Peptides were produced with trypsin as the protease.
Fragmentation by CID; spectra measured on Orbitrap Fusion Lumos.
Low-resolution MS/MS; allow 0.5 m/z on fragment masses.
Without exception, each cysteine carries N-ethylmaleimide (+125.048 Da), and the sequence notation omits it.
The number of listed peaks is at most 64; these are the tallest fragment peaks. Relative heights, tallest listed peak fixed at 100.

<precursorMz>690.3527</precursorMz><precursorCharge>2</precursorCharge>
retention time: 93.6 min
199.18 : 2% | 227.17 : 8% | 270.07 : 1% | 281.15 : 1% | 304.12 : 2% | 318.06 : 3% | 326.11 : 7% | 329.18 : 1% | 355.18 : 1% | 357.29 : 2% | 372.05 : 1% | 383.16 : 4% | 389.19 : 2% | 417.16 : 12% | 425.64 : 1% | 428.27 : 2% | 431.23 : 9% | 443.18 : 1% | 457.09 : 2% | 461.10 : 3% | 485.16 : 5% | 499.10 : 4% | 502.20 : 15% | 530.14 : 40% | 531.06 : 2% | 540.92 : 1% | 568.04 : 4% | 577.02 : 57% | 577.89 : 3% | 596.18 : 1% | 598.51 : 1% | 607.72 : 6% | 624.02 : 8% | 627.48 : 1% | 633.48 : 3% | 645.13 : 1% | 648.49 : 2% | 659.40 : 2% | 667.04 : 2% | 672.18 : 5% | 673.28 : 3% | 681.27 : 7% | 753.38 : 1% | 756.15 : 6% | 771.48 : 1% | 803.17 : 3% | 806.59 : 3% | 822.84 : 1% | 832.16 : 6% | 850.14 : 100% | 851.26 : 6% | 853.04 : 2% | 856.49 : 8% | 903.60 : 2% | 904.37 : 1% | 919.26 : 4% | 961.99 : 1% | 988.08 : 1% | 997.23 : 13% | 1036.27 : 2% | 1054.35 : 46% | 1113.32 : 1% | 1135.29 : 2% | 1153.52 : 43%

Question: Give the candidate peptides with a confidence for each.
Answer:
1. LIVGFPEYGHTF [0.99]

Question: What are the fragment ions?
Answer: a2 199.18, b2 227.17, b3 326.11, b4 383.16, y4 461.10, y8++ 499.10, a5 502.20, b5 530.14, b5 isotope 531.06, y10++ 577.02, y5 624.02, p-H2O++ 681.27, b7 756.15, y7-H2O 832.16, y7 850.14, y7 isotope 851.26, b8 919.26, y8 997.23, y9-H2O 1036.27, y9 1054.35, y10 1153.52

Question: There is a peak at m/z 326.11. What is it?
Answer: It is b3 at m/z 326.11: the first 3 residues (LIV), charge 1+.

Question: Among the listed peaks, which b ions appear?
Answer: b2, b3, b4, b5, b7 and b8.

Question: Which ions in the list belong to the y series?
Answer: y4, y5, y7, y8, y9 and y10.